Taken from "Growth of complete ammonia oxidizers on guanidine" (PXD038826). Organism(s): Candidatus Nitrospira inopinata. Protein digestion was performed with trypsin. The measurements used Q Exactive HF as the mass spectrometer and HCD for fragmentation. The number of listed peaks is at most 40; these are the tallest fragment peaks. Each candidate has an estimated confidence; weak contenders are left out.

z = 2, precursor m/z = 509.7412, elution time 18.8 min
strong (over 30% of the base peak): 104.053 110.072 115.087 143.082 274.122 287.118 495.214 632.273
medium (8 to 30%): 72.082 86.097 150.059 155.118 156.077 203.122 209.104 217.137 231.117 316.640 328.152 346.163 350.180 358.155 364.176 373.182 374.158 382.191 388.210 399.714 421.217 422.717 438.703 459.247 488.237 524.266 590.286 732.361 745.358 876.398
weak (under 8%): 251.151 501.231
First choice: [+43.0058]-VMLHHAHM
Confidence: 0.85
Other possibilities: -
Modifications: carbamylation on the N-terminus
Mass error: +4.1 ppm
Backbone bonds with an ion: 7 of 7
From protein: Putative ABC-type transport system, ATPase and permease component (NITINOP_0489, A0A0S4KQ57)
Organism: Candidatus Nitrospira
Precursor neutral mass: 1017.468 Da
Order not fixed by the main ion series: none
Ion assignments: 110.072 Imm-H, 104.053 Imm-M, 115.087 a1, 143.082 b1, 287.118 y2, 495.214 y4, 632.273 y5, 274.122 b2, 316.640 y5 2+, 72.082 Imm-V, 745.358 y6, 373.182 y6 2+, 438.703 y7 2+, 358.155 y3, 209.104 int HA, 86.097 Imm-L/I, 346.163 int HHA, 150.059 y1, 876.398 y7, 388.210 int LHH, 524.266 b4, 732.361 b6, 382.191 int MLH, 459.247 int LHHA, 501.231 parent-NH3 2+, 251.151 int LH